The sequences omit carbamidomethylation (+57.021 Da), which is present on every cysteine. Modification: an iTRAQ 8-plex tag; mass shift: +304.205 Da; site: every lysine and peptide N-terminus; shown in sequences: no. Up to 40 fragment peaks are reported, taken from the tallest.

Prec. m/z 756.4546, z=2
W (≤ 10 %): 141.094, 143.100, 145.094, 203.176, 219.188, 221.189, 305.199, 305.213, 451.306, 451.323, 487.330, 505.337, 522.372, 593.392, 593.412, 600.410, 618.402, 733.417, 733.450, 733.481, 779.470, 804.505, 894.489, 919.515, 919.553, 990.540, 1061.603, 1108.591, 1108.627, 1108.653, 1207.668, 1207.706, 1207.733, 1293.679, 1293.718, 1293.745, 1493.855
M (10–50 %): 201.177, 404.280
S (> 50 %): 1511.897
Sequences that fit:
1. VTLDADAAK - 0.99
Modifications: only the fixed ones
Formula: C52[13C]14H114N16[15N]2O21
Theoretical neutral mass: 1510.8816 Da
Error: +8.6 ppm
Explained intensity: 62%
Cleavages seen: 7 of 8
Residues whose order the peaks leave open: A5-D6
Explained peaks:
| m/z | ion |
|---|---|
| 1511.897 | prec |
| 404.280 | b(1) |
| 733.450 | b(4) |
| 919.515 | b(6) |
| 990.540 | b(7) |
| 779.470 | y(5) |
| 894.489 | y(6) |
| 1108.627 | y(8) |
| 451.323 | y(1) |
| 1061.603 | b(8) |
| 593.392 | y(3) |
| 600.410 | b(3)-H2O |
| 487.330 | b(2)-H2O |
| 505.337 | b(2) |
| 618.402 | b(3) |

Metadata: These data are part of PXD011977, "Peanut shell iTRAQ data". The sample comes from Arachis hypogaea. Sample conditions: run type: fraction series; material: shell; extract: high-pH reversed-phase peptide fraction; itraq channels: mixed treatment conditions. Protease used: trypsin. Mass spectrometer used: TripleTOF 5600.